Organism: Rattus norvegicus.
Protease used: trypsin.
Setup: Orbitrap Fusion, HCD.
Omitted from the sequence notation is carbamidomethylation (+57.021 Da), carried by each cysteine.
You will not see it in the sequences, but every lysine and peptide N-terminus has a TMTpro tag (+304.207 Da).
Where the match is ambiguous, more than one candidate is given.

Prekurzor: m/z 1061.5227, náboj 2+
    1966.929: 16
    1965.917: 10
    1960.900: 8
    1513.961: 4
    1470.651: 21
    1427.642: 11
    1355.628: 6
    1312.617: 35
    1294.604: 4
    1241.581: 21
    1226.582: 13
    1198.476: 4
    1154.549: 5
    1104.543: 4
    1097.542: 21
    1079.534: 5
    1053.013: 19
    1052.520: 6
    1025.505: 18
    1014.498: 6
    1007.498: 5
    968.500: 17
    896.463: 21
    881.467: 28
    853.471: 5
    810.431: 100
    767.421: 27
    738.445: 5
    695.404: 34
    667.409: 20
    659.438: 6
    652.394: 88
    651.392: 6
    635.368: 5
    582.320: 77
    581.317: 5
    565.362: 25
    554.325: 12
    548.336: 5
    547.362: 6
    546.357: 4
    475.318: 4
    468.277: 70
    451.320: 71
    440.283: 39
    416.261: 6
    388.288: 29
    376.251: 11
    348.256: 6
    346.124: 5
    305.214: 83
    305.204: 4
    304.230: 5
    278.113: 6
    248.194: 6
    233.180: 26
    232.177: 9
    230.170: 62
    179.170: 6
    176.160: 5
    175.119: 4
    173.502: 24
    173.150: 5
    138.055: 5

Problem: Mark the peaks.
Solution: 451.320 = y1 +K, 565.362 = y2 +N, 652.394 = y3 +S, 767.421 = y4 +D, 896.463 = y5 +E, 1025.505 = y6 +E, 1154.549 = y7 +E, 1241.581 = y8 +S, 1312.617 = y9 +A, 1427.642 = y10 +D, 468.277 = b1 +Y, 582.320 = b2 +N, 695.404 = b3 +L, 810.431 = b4 +D, 881.467 = b5 +A, 968.500 = b6 +S, 1097.542 = b7 +E, 1226.582 = b8 +E, 1355.628 = b9 +E, 1470.651 = b10 +D, 548.336 = y2-17, 635.368 = y3-17, 1007.498 = y6-18, 1294.604 = y9-18, 1079.534 = b7-18, 440.283 = a1, 554.325 = a2, 667.409 = a3, 853.471 = a5, 1052.520 = precursor-18^2, 1053.013 = precursor-17^2, 346.124 = int SEE, 305.214 = intact tag

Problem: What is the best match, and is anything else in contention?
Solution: YNLDASEEEDSNK (99%)